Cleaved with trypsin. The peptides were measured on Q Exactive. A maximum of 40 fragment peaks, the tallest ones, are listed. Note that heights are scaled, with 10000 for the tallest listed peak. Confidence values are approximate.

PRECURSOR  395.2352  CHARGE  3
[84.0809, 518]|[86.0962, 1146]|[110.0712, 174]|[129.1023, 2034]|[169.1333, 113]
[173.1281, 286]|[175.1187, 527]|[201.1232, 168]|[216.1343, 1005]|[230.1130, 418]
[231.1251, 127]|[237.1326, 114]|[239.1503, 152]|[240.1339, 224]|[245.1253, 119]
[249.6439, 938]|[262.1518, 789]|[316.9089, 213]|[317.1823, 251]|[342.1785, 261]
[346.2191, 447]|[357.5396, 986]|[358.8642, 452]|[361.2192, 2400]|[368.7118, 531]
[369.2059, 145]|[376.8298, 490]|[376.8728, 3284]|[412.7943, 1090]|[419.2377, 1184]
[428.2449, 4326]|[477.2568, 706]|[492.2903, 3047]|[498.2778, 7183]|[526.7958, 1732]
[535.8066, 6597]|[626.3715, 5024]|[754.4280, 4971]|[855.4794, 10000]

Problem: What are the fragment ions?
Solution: 175.1187 (y1 +R), 262.1518 (y2 +S), 361.2192 (y3 +V), 498.2778 (y4 +H), 249.6439 (y4^2), 626.3715 (y5 +K), 754.4280 (y6 +Q), 855.4794 (y7 +T), 428.2449 (y7^2), 492.2903 (y8^2 +K), 535.8066 (y9^2 +S), 357.5396 (y9^3), 201.1232 (b2 +LS), 245.1253 (y2-NH3), 368.7118 (y6-H2O^2), 369.2059 (y6-NH3^2), 419.2377 (y7-H2O^2), 526.7958 (y9-H2O^2), 173.1281 (a2), 216.1343 (int SK), 230.1130 (int TQ), 237.1326 (int HV), 317.1823 (int SKT), 84.0809 (Imm-K-NH3), 86.0962 (Imm-L/I), 110.0712 (Imm-H)

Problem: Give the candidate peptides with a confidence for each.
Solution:
1. LSKTQKHVSR - high, 99%